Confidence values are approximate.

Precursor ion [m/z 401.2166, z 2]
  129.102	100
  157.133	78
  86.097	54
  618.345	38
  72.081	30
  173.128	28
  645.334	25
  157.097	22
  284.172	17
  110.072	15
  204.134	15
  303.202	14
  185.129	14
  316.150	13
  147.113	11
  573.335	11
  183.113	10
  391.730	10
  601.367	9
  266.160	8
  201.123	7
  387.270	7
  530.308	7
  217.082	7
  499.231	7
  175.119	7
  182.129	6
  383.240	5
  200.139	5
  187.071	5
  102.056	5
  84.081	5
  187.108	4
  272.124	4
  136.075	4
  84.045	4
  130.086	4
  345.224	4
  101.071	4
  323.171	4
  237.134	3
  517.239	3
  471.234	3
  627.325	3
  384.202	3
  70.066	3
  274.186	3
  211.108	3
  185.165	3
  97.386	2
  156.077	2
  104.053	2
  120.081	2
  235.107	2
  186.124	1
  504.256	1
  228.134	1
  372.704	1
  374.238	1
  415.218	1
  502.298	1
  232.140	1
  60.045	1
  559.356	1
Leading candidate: GVDFVHK
Confidence in the match: 0.99
Also possible: none close
Formula: C37H56N10O10
Error: +0.7 ppm
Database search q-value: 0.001
Organism: Nezara viridula
Residues the ladder does not order: none
Fragment ions: a2 at 129.10, imm(V) at 72.08, y5 at 645.33, b2 at 157.10, y2 at 284.17, imm(H) at 110.07, y1 at 147.11, y2-H2O at 266.16, y4 at 530.31, int DFVH at 499.23, y3 at 383.24, imm(K-NH3) at 84.08, b3 at 272.12, y1-NH3 at 130.09, y5++ at 323.17, y5-H2O at 627.33, int FVH at 384.20, imm(F) at 120.08, y6++ at 372.70

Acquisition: The sample material stems from Nezara viridula. Conditions of this sample: material: salivary glands; sex and stage: mature female; extract: soluble protein extract, trypsin digest. For digestion, trypsin was used. Spectra were acquired on Q Exactive Plus.